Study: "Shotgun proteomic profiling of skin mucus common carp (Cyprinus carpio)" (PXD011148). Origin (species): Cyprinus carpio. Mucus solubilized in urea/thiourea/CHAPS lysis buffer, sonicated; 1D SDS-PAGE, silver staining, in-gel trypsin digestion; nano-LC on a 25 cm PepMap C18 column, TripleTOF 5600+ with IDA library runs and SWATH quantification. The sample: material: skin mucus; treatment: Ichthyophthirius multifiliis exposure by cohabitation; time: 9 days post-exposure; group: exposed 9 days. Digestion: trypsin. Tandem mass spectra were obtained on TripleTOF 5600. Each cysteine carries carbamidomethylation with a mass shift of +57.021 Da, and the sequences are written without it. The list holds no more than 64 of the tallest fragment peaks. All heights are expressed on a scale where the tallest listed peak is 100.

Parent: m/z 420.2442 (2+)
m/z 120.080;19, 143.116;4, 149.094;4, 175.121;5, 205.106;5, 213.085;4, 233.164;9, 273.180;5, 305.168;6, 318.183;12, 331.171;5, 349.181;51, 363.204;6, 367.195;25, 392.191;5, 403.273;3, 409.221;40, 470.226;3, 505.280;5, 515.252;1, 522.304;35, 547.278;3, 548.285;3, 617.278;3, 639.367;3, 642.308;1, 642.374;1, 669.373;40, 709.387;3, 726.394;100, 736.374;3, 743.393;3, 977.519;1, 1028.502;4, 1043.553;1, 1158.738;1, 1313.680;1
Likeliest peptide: LGFLSFR - 99%
Modified residues: none; Calculated monoisotopic mass: 838.4701 Da; Precursor error: +4.4 ppm; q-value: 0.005
Fragment assignments: 120.080 (imm. F); 143.116 (a2+); 175.121 (y1+); 318.183 (b3+); 392.191 (y3-NH3+); 409.221 (y3+); 505.280 (y4-NH3+); 522.304 (y4+); 669.373 (y5+); 726.394 (y6+)